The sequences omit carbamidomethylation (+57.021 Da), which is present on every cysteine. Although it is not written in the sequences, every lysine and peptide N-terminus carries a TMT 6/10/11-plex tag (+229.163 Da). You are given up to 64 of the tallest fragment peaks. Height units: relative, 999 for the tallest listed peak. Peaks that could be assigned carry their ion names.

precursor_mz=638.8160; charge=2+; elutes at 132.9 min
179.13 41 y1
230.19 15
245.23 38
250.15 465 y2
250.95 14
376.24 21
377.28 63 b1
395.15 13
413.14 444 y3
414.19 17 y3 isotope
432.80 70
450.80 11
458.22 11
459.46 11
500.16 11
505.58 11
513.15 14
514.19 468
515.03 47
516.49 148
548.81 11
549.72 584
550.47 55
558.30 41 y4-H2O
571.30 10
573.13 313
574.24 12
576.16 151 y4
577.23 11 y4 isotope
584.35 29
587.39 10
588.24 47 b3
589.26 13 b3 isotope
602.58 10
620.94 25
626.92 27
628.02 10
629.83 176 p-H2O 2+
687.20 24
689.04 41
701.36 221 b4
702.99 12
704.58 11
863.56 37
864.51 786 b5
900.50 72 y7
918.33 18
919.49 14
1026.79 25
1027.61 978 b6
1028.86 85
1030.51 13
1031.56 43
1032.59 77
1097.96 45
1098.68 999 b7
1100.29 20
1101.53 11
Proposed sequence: FPNLYYAC
Probability correct: 0.99
Alternative assignments: none
Modifications: only the fixed ones
Precursor error: +1.1 ppm
Bond coverage: 6 of 7
Species: Paratrimastix pyriformis

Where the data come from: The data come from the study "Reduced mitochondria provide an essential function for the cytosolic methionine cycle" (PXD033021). The sample was obtained from Paratrimastix pyriformis. The sample: material: cells; tmt channels: differential centrifugation subcellular fractions (LOPIT). Digestion protease: trypsin. How were the spectra acquired? On Orbitrap Fusion, using CID. MS2 resolution: low (0.5 m/z tolerance).